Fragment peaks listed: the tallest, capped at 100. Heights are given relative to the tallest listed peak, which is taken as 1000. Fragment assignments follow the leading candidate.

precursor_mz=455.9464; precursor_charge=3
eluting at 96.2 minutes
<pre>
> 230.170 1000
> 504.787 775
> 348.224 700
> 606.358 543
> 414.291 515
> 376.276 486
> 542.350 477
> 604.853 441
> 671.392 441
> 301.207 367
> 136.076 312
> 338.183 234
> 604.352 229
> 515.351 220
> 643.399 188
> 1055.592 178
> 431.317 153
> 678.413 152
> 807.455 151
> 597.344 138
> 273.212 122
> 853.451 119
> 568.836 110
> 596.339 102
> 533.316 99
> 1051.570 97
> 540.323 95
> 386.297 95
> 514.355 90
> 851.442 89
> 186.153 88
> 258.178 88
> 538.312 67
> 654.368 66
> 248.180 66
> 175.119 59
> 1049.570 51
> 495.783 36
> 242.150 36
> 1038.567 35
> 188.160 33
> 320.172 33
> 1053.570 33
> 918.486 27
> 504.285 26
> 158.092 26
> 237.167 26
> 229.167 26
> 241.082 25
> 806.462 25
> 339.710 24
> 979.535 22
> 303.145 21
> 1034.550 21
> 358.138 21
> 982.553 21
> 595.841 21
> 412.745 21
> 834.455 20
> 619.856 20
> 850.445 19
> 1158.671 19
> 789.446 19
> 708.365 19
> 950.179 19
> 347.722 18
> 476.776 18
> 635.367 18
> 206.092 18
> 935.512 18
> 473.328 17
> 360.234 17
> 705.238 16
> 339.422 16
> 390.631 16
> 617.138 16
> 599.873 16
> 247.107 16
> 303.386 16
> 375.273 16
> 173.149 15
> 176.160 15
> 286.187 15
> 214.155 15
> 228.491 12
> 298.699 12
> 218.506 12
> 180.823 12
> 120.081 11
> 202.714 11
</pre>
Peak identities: y1+ 376.276, y3++ 348.224, y4++ 412.745, y5++ 476.776, y6++ 533.316, b1+ 301.207, b2+ 414.291, b3+ 542.350, b4+ 671.392, b5+ 834.455, b6++ 495.783, y2-NH3+ 515.351, y2-NH3++ 258.178, y3-NH3+ 678.413, y3-NH3++ 339.710, y4-NH3+ 807.455, y5-NH3+ 935.512, b4-NH3+ 654.368, a1+ 273.212, a2+ 386.297, a3+ 514.355, a4+ 643.399, a5+ 806.462, LQ-CO internal 214.155, LQ internal 242.150, YR internal 320.172, imm. Y 136.076, intact tag 230.170
Possible sequences:
* [TMT6plex]-ALQEYRK[TMT6plex] - confident, 99%
PTMs: a TMT 6/10/11-plex tag on the N-terminus and a TMT 6/10/11-plex tag on K7
Calculated mass: 1364.8182 Da
Intensity explained: 57%
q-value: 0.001
Order not fixed by the main ion series: none

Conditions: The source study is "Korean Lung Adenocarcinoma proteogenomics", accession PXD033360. The sample is from Homo sapiens. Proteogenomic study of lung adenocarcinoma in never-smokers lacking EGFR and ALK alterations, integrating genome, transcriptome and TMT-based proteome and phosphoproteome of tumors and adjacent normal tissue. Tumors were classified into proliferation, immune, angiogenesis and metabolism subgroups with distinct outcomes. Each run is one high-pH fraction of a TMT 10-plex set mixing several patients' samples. The sample: material: lung tissue; clinical group: never-smoker lung adenocarcinoma without EGFR or ALK alteration; extract: tryptic peptides, high-pH reversed-phase fraction, global proteome; fraction: 8. The peptides result from digestion with trypsin. Acquisition details: instrument Q Exactive, fragmentation HCD.